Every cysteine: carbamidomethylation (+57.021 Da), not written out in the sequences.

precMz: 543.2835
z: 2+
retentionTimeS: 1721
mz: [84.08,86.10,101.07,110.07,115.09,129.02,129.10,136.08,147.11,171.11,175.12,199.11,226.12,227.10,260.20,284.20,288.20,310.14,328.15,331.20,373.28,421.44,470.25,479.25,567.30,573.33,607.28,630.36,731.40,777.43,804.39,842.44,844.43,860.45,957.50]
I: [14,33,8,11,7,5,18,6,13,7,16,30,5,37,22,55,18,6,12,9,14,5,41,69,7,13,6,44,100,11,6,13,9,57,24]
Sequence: GAPETGGVELR
Confidence in the match: 0.99
Other candidates: -
Modifications: none
Theoretical neutral mass: 1084.5513 Da
Error: +1.1 ppm
Bonds covered: 7 of 10
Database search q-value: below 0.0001
From protein: Sulfite exporter TauE/SafE protein (TGME49_311220, S8ERU4)
Position in protein: 455-465
Residues whose order the peaks leave open: G1-A2, G7-E9
Explained peaks:
- 175.12: y(1)+
- 288.20: y(2)+
- 573.33: y(5)+
- 630.36: y(6)+
- 731.40: y(7)+
- 860.45: y(8)+
- 957.50: y(9)+
- 479.25: y(9)++
- 226.12: b(3)+
- 842.44: y(8)-H2O+
- 470.25: y(9)-H2O++
- 101.07: a(2)+
- 199.11: internal-PE-CO
- 227.10: internal-PE
- 310.14: internal-PET-H2O
- 328.15: internal-PET
- 86.10: immonium L/I

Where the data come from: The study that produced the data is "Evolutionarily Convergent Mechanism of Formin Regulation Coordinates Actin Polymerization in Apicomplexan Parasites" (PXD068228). Sample from Toxoplasma gondii ME49. Sample details: strain: ME49; extract: in-gel tryptic digest. Protein digestion was performed with trypsin. Acquired on Orbitrap Eclipse.